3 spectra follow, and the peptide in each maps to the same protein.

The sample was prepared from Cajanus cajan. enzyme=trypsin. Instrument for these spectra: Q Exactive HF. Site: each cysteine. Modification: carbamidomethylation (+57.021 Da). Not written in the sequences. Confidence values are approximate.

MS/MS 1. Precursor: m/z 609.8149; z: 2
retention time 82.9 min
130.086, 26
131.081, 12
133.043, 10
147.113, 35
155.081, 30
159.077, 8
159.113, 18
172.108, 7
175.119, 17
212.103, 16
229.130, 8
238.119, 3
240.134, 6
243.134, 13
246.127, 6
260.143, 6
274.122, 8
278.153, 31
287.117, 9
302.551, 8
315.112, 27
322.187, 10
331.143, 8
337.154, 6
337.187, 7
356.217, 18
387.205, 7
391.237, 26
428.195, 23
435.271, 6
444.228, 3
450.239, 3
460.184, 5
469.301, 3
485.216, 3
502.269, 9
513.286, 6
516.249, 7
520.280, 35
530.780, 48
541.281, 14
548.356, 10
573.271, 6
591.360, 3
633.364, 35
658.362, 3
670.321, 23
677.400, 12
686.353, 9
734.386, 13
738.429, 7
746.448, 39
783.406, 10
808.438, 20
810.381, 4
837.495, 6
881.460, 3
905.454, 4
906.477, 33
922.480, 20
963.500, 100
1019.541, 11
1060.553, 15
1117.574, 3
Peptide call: TGPGCLIELMK
ID confidence: high
Other candidates: none in contention
Peak assignments: {"963.50": "y8", "530.78": "y9^2", "746.45": "y6", "633.36": "y5", "520.28": "y4", "147.11": "y1", "906.48": "y7", "278.15": "y2", "155.08": "internal GP", "315.11": "internal PGC", "130.09": "y1-NH3", "391.24": "y3", "670.32": "internal PGCLIE", "428.20": "internal PGCL", "356.22": "internal LIE", "212.10": "internal GPG", "1060.55": "y9", "541.28": "internal PGCLI", "243.13": "internal IE", "131.08": "a2", "133.04": "C(cam) immonium", "502.27": "y4-H2O", "159.08": "b2", "274.12": "internal CL", "331.14": "internal GCL", "516.25": "internal CLIE", "387.21": "internal CLI", "260.14": "y2-H2O", "246.13": "internal CL-CO", "810.38": "b8-H2O", "444.23": "internal GCLI", "238.12": "b3-H2O", "1117.57": "y10", "469.30": "internal LIEL"}

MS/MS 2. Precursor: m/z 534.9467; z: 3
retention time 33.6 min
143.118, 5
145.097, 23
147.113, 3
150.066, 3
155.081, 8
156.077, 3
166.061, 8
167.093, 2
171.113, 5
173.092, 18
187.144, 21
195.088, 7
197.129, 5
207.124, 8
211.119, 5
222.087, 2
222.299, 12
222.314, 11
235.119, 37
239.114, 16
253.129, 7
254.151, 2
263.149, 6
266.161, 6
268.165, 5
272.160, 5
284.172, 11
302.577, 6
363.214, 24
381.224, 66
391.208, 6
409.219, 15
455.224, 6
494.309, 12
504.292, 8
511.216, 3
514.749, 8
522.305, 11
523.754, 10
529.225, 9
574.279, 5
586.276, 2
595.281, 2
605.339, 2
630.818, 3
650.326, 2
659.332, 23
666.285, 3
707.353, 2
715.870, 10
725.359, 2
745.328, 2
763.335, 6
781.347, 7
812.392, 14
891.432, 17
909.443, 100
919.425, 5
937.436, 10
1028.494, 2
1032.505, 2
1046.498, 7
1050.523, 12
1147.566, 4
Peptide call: ATLGLTHPSNTEPHK
ID confidence: high
Other candidates: none in contention
Peak assignments: {"909.44": "y8", "381.22": "y3", "235.12": "internal HP", "363.21": "y3-H2O", "659.33": "y12^2", "145.10": "a2", "173.09": "b2", "891.43": "y8-H2O", "239.11": "internal TH", "409.22": "internal GLTH", "812.39": "y7", "284.17": "y2", "523.75": "y9^2", "715.87": "y13^2", "529.23": "internal PSNTE", "155.08": "b2-H2O", "514.75": "y9-H2O^2", "207.12": "internal HP-CO", "1046.50": "y9", "266.16": "y2-H2O", "455.22": "y8^2", "268.17": "b3-H2O", "211.12": "internal TH-CO", "171.11": "internal LG", "143.12": "internal LG-CO", "574.28": "y10^2", "272.16": "internal TLG", "147.11": "y1", "630.82": "y11^2", "650.33": "y12-H2O^2", "707.35": "y6-H2O", "1028.49": "y9-H2O", "254.15": "internal TLG-H2O", "725.36": "y6"}

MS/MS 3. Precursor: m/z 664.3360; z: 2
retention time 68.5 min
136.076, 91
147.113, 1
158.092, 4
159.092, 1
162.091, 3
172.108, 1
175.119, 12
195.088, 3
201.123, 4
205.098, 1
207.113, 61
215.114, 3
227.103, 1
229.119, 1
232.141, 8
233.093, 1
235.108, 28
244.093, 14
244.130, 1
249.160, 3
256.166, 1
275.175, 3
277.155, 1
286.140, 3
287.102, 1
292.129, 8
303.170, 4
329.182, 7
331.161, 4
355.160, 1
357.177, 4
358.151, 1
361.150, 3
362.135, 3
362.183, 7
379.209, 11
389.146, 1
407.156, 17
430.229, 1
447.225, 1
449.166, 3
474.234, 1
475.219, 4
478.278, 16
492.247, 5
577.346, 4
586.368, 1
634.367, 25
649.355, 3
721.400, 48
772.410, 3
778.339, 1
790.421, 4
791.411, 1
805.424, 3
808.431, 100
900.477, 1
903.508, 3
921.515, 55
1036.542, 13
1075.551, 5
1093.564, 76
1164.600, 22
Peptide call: YAGDLSSGVVFGR
ID confidence: high
Other candidates: none in contention
Peak assignments: {"808.43": "y8", "136.08": "Y immonium", "1093.56": "y11", "207.11": "a2", "921.52": "y9", "721.40": "y7", "235.11": "b2", "634.37": "y6", "1164.60": "y12", "407.16": "b4", "478.28": "y4", "244.09": "internal AGD", "1036.54": "y10", "175.12": "y1", "379.21": "y3", "232.14": "y2", "292.13": "b3", "362.18": "y3-NH3", "1075.55": "y11-H2O", "790.42": "y8-H2O", "577.35": "y5", "357.18": "internal AGDL", "158.09": "y1-NH3", "201.12": "internal LS", "331.16": "internal SSGV", "286.14": "internal GDL", "215.11": "y2-NH3", "903.51": "y9-H2O", "389.15": "b4-H2O", "205.10": "internal FG", "229.12": "internal DL", "256.17": "internal GVV", "244.13": "internal SGV", "791.41": "y8-NH3"}

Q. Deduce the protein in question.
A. Leucine aminopeptidase 1 (KK1_031097, A0A151RXM3).

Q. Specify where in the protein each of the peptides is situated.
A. ATLGLTHPSNTEPHK (57-71), YAGDLSSGVVFGR (251-263), TGPGCLIELMK (358-368).

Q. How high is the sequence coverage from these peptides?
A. Residue count: 39 covered of 576 total (7%).